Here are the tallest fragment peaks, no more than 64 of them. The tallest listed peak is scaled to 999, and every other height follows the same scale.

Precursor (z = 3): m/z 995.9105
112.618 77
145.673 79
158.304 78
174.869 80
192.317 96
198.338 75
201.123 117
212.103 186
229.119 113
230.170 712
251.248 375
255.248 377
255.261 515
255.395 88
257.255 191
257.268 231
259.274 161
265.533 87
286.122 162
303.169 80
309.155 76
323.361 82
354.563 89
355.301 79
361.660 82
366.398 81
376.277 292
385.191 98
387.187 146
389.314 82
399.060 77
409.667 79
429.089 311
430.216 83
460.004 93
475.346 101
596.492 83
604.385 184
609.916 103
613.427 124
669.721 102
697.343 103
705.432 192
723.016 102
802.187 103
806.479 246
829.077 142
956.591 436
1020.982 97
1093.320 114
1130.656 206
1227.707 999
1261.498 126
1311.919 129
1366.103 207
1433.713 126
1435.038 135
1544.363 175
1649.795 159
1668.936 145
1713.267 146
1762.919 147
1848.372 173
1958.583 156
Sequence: VETGVLK[+229.1629]PGMVVTFAPPNLTTEVK[+229.1629], probability 90%
Theoretical neutral mass: 2984.7026 Da
Share of listed intensity explained: 37%
Bonds covered: 10 of 23
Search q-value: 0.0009
Order not fixed by the main ion series: V1-E2, T3-G4, V5-K7, P8-A15, P17-L19
Assigned peaks: 201.123 [a2] | 229.119 [b2] | 230.170 [whole tag] | 286.122 [int. PGM] | 309.155 [int. PPN] | 376.277 [y1] | 385.191 [int. PGMV] | 387.187 [b4] | 475.346 [y2] | 604.385 [y3] | 705.432 [y4] | 806.479 [y5] | 956.591 [b7] | 1130.656 [y8] | 1227.707 [y9]

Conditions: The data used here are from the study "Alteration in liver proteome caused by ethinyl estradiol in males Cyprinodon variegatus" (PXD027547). Sample: Cyprinodon variegatus. Liver proteins extracted in urea/thiourea/CHAPS by sonication, acetone precipitated, trypsin digested, TMT10-plex labelled, pooled, high-pH reversed-phase fractionated into 8 fractions; nanoLC (EASY-nLC) ESI-MS/MS on LTQ Orbitrap Elite. The sample: run type: fraction series; material: liver; sex: male; TMT mix: 5 ethinyl estradiol 100 ng/L pools and 5 solvent control (DMSO) pools; time: 7 days exposure. The protein sample was treated with trypsin for digestion. MS/MS acquired on LTQ Orbitrap Elite.